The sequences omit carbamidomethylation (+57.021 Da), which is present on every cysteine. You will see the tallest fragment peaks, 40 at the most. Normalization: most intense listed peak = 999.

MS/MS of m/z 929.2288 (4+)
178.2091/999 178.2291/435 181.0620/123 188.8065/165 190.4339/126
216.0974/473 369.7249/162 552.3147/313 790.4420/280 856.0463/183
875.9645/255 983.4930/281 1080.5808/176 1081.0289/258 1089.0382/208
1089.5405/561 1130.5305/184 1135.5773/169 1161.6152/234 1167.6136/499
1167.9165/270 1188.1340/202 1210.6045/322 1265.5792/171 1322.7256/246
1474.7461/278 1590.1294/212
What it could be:
- SQPLQNVSTVLQK[GG]PNPLYNQNTDMVQK[GG]SVSK [0.20]
- SQPLQNVSTVLQK[GG]PNPLYNQNTDMVQKSVSK[GG] [0.05]
- something else [0.75]
These differ only in where the modification sits.
Peak assignments (top candidate): [(216.0974, "b2"), (552.3147, "internal-PLQNV"), (790.4420, "y6"), (983.4930, "y16++"), (1089.0382, "y18++"), (1135.5773, "y9")]

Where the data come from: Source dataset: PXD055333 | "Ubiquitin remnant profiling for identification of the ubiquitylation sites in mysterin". The sample derives from Homo sapiens. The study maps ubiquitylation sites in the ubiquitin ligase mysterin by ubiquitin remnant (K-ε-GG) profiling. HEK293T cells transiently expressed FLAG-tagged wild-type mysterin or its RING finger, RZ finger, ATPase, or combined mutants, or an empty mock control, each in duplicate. Experimental condition: strain: HEK293T; material: cells; genotype: mysterin RING finger and RZ finger mutant (H4014N/H4509A) overexpression; extract: K-ε-GG ubiquitin remnant peptide enrichment. The digesting enzyme was trypsin. Instrument and fragmentation method: Orbitrap Fusion Lumos, HCD.